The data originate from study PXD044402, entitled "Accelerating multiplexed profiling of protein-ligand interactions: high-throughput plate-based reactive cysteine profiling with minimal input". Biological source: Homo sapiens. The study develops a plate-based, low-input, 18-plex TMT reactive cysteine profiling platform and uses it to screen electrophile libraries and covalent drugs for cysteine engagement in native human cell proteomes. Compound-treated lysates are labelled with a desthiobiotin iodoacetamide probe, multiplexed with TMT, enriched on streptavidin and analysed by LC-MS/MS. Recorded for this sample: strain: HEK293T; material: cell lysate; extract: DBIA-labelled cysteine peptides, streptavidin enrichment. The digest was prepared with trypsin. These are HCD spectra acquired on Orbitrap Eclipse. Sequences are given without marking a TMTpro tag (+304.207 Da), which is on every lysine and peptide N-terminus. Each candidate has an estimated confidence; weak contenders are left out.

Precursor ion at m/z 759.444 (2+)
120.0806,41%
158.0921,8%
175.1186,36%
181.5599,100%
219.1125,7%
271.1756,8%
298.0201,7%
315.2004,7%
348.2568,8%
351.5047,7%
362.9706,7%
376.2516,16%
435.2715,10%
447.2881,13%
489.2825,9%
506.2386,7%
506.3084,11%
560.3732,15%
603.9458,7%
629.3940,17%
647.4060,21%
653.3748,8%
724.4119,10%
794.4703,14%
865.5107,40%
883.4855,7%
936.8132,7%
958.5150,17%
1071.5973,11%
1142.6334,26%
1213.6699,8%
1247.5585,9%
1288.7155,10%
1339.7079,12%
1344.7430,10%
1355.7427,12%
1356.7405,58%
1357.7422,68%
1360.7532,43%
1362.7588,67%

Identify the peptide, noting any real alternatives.
AALSFAFAFLR
Confidence: 99%

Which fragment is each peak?
175.1186 (y1 +R); 435.2715 (y3 +FL); 506.3084 (y4 +A); 653.3748 (y5 +F); 724.4119 (y6 +A); 958.5150 (y8 +SF); 1071.5973 (y9 +L); 1142.6334 (y10 +A); 376.2516 (b1 +A); 447.2881 (b2 +A); 560.3732 (b3 +L); 647.4060 (b4 +S); 794.4703 (b5 +F); 865.5107 (b6 +A); 158.0921 (y1-17); 271.1756 (y2-17); 489.2825 (y4-17); 629.3940 (b4-18); 348.2568 (a1); 219.1125 (internal FA); 120.0806 (F immonium)

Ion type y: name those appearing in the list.
y1, y3, y4, y5, y6, y8, y9 and y10.

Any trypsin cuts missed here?
The peptide contains none.

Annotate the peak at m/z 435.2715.
Ion: y3. m/z: 435.2715. Corresponds to the last 3 residues (FLR), charge 1+.

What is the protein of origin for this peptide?
E3 ubiquitin-protein ligase HERC2 (HERC2, O95714), residues 199 to 209.